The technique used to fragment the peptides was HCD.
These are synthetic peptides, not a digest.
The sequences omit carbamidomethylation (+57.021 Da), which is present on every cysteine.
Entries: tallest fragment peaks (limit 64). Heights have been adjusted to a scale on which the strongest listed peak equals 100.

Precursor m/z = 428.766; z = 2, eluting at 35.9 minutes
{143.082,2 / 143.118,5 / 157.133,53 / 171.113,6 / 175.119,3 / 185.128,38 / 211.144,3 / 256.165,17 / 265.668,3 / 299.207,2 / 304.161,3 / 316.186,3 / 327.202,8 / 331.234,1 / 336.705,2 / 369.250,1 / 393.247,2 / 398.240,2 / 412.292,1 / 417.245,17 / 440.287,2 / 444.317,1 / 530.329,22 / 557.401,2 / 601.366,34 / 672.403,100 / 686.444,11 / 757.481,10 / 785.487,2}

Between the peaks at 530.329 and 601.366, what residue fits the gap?
The match is alanine (A): gap 71.037, residue mass 71.037.

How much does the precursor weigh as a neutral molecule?
855.517 Da [(m/z − 1.00728) × 2].

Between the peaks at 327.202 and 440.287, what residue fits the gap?
Here the gap is 113.085, a match for leucine or isoleucine (L/I) with its residue mass of 113.084.

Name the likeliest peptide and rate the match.
ALAAILER
Reliability: very high

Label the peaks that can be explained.
int. AA (143.082); a2 (157.133); y1 (175.119); b2 (185.128); b3 (256.165); y4++ (265.668); a4 (299.207); y2 (304.161); b4 (327.202); y6++ (336.705); int. LAAI (369.250); y7++ (393.247); a5 (412.292); y3 (417.245); b5 (440.287); y4 (530.329); y5 (601.366); y6 (672.403); y7 (785.487)
Likely interfering peptide: VAELLLAK/2 at m/z 428.78, with b2 (171.113); y3 (331.234); y4 (444.317); y5 (557.401); y6 (686.444); y7 (757.481)